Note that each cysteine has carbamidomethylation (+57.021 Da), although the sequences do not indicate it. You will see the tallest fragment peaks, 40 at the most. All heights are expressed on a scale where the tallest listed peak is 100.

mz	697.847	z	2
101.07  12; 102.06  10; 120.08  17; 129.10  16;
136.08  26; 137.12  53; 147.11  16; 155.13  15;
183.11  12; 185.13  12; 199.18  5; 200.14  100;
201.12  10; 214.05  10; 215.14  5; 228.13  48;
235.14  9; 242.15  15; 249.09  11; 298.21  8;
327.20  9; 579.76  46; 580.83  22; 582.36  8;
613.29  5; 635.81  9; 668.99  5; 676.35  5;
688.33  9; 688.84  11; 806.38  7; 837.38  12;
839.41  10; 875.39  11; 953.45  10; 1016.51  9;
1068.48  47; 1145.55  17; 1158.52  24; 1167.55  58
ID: NIVN(deam)NYSEAEIK (95%)
Monoisotopic mass: 1393.6725 Da; Intensity explained: 50%; Bond coverage: 7 of 11; Protein: Epsin-2 (EPN2, O95208); Species: Homo sapiens; Order taken from the database: N1-I2, E8-I11
Fragment assignments: immonium E (102.06), y1-H2O (129.10), immonium Y (136.08), y1 (147.11), a2 (200.14), b2 (228.13), b3 (327.20), y6 (676.35), precursor-H2O++ (688.84), b7 (806.38), y7 (839.41), y8 (953.45), y9 (1068.48), y10 (1167.55)

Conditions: The sample comes from Homo sapiens. Tissue lysates mixed with a heavy-labelled super-SILAC cell line mix, digested, mostly fractionated (e.g. into several fractions per sample) or run single-shot; LC-MS/MS on a Q Exactive. Digestion: trypsin. Precursor fragmentation: HCD.